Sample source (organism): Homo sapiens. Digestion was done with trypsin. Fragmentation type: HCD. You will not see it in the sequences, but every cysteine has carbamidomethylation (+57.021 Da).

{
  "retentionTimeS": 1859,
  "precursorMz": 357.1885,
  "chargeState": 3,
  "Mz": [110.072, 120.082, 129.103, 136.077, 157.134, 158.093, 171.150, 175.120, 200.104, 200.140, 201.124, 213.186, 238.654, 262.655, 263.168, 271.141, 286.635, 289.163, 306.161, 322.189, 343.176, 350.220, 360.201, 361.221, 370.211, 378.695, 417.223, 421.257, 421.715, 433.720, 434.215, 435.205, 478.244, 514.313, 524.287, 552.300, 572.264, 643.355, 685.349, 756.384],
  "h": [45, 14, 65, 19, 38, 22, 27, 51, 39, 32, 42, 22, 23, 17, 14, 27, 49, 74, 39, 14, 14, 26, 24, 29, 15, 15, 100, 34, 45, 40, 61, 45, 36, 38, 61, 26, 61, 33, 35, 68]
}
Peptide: LAQ(+0.98)ALHEMR [good, 90%]; else LAQALHEMR as its M+1 isotope [speculative, 5%]
Modified residues: deamidation on Q3 | Monoisotopic mass: 1068.5386 Da | Mass error: +4.7 ppm | Matched intensity: 38% | Backbone bonds with an ion: 6 of 8 | From protein: Lamin-B1 (LMNB1, P20700) | Precursor neutral mass: 1068.544 Da | Order taken from the database: L1-Q3
Peak annotations, assuming the first:
756.38: y6
434.22: y7-18^2+
572.26: y4
175.12: y1
286.64: y4^2+
110.07: immonium H
435.21: y3
306.16: y2
157.13: a2
685.35: y5
158.09: y1-17
378.70: y6^2+
343.18: y5^2+
322.19: internal-ALH